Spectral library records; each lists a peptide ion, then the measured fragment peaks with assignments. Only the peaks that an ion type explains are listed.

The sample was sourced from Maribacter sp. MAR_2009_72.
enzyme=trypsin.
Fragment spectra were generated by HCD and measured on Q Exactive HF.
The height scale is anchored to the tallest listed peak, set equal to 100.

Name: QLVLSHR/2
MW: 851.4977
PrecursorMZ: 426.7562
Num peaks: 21
72.081 94 V immonium
84.044 11 Q-NH3 immonium
86.097 96 L/I immonium
101.071 16 a1
110.071 17 H immonium
175.119 49 y1
185.164 11 LV-CO internal
213.159 10 LV internal
214.155 46 a2
224.140 64 b2-H2O
225.121 10 b2-NH3
242.150 19 b2
256.650 18 y4^2
306.183 20 y5^2
312.177 18 y2
323.207 12 b3-H2O
324.190 19 b3-NH3
399.209 90 y3
417.750 84 precursor-H2O^2
512.294 100 y4
611.359 80 y5
Certainty: confident